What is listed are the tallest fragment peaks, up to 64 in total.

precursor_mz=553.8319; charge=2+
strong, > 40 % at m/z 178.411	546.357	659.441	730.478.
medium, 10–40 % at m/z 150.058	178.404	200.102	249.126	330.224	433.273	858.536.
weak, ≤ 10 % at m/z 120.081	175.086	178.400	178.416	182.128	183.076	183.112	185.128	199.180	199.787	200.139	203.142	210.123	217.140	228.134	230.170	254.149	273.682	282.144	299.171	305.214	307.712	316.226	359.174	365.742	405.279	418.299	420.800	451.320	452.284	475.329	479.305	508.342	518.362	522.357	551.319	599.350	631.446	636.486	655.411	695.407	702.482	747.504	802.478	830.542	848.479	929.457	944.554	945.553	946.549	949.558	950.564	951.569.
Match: [+304.2071]-QLIAQVM [99%]
Elemental formula: C43[13C]7H88N10[15N]2O13S
Monoisotopic mass: 1105.6490 Da
Error: +0.2 ppm
Intensity explained: 62%
Bond coverage: 6 of 6
Observed mass: 1105.649 Da
Cleavage: one end was not made by the enzyme
Order not shown by the fragments: none
Peak labels:
150.058 → y1
185.128 → int(IA)
200.102 → int(AQ)
200.139 → int(QV-CO)
228.134 → int(QV)
249.126 → y2
299.171 → int(AQV)
305.214 → whole tag
359.174 → y3-H2O
405.279 → a1
433.273 → b1
518.362 → a2
546.357 → b2
631.446 → a3
659.441 → b3
702.482 → a4
730.478 → b4
830.542 → a5
858.536 → b5

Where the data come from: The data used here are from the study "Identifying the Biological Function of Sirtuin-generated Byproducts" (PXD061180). Origin (species): Homo sapiens. Sample conditions: strain: HCT116; material: cell lysate; extract: soluble fraction after 48-58 °C heat gradient; multiplexed treatments: water control, O-acetyl-ADP-ribose, ADP-ribose, nicotinamide, NAD, AMP (1 mM each). Protease: trypsin. Instrument and fragmentation method: Orbitrap Fusion Lumos, HCD.